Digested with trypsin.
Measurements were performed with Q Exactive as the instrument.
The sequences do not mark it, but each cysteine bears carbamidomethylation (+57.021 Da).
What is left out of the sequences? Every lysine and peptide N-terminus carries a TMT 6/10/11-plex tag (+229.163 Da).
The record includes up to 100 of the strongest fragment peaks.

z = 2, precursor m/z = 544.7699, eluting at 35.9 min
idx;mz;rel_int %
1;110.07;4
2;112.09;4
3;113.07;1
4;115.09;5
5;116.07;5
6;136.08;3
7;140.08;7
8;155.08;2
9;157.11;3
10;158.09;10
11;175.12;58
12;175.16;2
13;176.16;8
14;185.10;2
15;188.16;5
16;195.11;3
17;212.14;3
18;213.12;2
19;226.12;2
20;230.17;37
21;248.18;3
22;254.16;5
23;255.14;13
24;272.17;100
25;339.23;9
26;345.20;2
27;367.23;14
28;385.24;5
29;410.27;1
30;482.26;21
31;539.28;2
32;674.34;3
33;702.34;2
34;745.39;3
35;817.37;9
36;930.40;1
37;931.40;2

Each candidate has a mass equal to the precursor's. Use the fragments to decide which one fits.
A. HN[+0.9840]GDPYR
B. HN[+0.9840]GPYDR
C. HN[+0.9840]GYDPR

Answer: C

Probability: 99%
Interpreted peaks:
| m/z | ion |
|---|---|
| 110.07 | H immonium |
| 112.09 | R-NH3 immonium |
| 136.08 | Y immonium |
| 157.11 | y1-H2O |
| 158.09 | y1-NH3 |
| 175.12 | y1 |
| 230.17 | intact tag |
| 254.16 | y2-H2O |
| 255.14 | y2-NH3 |
| 272.17 | y2 |
| 339.23 | a1 |
| 367.23 | b1 |
| 482.26 | b2 |
| 539.28 | b3 |
| 674.34 | a4 |
| 702.34 | b4 |
| 817.37 | b5 |